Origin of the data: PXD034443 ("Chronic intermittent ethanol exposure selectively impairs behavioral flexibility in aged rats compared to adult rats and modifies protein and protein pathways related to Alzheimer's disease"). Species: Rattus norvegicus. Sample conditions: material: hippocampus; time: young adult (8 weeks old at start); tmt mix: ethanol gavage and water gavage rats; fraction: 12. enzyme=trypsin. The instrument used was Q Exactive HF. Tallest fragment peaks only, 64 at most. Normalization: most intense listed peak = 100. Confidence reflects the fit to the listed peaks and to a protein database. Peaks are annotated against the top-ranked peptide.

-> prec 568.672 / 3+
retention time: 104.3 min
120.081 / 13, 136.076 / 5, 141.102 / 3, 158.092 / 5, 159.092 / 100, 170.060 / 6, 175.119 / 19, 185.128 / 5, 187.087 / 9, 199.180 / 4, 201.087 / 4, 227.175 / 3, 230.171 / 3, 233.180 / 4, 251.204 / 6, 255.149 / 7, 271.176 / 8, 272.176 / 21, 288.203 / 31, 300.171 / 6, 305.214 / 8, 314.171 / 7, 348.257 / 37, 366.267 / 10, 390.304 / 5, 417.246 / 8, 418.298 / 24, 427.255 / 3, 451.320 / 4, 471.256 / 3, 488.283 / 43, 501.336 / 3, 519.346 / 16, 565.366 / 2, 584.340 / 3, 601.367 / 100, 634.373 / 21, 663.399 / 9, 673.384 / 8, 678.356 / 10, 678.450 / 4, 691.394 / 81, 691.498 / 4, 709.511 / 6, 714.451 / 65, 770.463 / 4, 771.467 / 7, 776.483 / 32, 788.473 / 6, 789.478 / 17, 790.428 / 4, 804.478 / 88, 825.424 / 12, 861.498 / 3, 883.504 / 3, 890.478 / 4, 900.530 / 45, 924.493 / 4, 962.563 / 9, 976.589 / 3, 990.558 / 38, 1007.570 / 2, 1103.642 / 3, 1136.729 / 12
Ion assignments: 175.119 y(1) +R, 288.203 y(2) +L, 417.246 y(3) +E, 488.283 y(4) +A, 601.367 y(5) +L, 714.451 y(6) +I, 900.530 y(7) +W, 418.298 b(1) +(+304.21)-L, 519.346 b(2) +T, 634.373 b(3) +N(+0.98), 691.394 b(4) +G, 804.478 b(5) +I, 990.558 b(6) +W, 1103.642 b(7) +I, 158.092 y(1)-NH3, 271.176 y(2)-NH3, 471.256 y(4)-NH3, 584.340 y(5)-NH3, 883.504 y(7)-NH3, 501.336 b(2)-H2O, 673.384 b(4)-H2O, 390.304 a(1), 663.399 a(4), 776.483 a(5), 962.563 a(6), 185.128 int LA, 199.180 int IL-CO, 201.087 int AE, 227.175 int IL, 272.176 int IW-CO, 300.171 int IW, 314.171 int LAE, 427.255 int ILAE, 159.092 immonium W, 305.214 cleaved tag
Top hit: (+304.21)-LTN(+0.98)GIWILAELR (almost certain)
Formula: C73[13C]7H131N17[15N]2O21
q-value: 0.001
Protein match: AP-2 complex subunit beta (Ap2b1, P62944)
Position in protein: 893-904
Precursor neutral mass: 1702.994 Da
Residues whose order the peaks leave open: none